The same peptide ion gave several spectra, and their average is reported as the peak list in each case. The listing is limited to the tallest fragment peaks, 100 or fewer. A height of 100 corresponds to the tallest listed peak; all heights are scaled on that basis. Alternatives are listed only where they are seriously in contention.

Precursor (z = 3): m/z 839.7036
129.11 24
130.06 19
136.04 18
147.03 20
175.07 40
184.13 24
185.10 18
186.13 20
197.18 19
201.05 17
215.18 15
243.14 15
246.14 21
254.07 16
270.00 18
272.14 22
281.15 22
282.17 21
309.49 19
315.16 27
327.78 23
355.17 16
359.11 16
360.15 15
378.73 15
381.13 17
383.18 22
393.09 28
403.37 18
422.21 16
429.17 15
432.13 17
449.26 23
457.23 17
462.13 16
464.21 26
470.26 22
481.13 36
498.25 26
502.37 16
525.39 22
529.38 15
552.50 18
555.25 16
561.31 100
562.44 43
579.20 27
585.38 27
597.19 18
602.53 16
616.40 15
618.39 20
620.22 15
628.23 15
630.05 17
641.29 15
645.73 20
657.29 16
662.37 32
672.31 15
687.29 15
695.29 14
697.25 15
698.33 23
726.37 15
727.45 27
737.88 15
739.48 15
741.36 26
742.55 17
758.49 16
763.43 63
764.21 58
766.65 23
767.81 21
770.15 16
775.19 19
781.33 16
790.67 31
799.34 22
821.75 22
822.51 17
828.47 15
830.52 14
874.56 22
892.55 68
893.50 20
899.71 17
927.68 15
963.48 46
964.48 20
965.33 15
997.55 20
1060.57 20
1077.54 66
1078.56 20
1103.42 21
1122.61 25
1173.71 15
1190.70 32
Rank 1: EIGGS[Phospho]SMNGGEEVLNAETTPAFAR [50%]; or EIGGSS[Phospho]MNGGEEVLNAETTPAFAR [50%]
The fragments leave the site open.
Annotated peaks, taking the likeliest candidate: 175.07 -> y1 | 246.14 -> y2 | 464.21 -> y4 | 561.31 -> y5 | 662.37 -> y6 | 763.43 -> y7 | 892.55 -> y8 | 963.48 -> y9 | 1077.54 -> y10 | 1190.70 -> y11 | 997.55 -> y19^2 | 243.14 -> b2 | 215.18 -> a2 | 272.14 -> a3 | 562.44 -> y5 isotope | 893.50 -> y8 isotope | 964.48 -> y9 isotope | 1078.56 -> y10 isotope

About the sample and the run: Biological source: Zea mays. The fragments were produced by HCD. MS2 resolution: low (0.5 m/z tolerance).